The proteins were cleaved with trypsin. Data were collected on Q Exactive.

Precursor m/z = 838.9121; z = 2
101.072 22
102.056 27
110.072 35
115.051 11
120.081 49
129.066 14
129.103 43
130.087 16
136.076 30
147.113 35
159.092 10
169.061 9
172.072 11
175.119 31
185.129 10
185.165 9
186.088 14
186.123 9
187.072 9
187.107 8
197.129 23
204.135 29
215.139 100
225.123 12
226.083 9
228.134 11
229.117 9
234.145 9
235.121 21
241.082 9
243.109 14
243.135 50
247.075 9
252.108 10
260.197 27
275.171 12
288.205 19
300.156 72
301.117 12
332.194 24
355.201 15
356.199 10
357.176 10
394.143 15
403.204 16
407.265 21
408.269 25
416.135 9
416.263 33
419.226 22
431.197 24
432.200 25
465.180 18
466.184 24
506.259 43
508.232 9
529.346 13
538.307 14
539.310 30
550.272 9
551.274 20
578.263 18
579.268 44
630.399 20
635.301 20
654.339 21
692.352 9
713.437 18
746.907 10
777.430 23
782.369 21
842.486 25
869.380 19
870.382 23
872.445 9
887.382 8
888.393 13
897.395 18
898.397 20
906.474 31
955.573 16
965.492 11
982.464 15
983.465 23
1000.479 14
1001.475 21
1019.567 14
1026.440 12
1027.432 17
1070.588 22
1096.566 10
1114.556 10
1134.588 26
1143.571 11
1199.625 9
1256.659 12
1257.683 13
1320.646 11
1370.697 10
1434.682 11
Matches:
1. LENGEDLEM[+15.9949]TIQLR: very strong
PTMs: oxidation on M9 | Formula: C69H117N19O27S | Observed mass: 1675.810 Da
Annotated peaks: a2 215.139 | b2 243.135 | y3 416.263 | y1 175.119 | y7 906.474 | Imm-E 102.056 | y9 1134.588 | y6 777.430 | y9-CH4SO 1070.588 | Imm-Q 101.072 | y13^2+ 782.369 | y5 630.399 | y2 288.205 | y6-CH4SO 713.437 | y8 1019.567 | y4 529.346 | b2-H2O 225.123 | y11-CH4SO 1256.659 | int. ENG 301.117 | y12 1434.682 | y11 1320.646 | b3 357.176 | y12-CH4SO 1370.697 | y10-CH4SO 1199.625
Likely also present: EIETYHNLLEGGQEDFESSGAGK, 3+, precursor 837.38. Ions: y1 147.113 | y2 204.135 | y3 275.171 | y4 332.194 | y5 419.226 | y6 506.259 | y7 635.301 | y9 897.395 | b8 1000.479 | y10 1026.440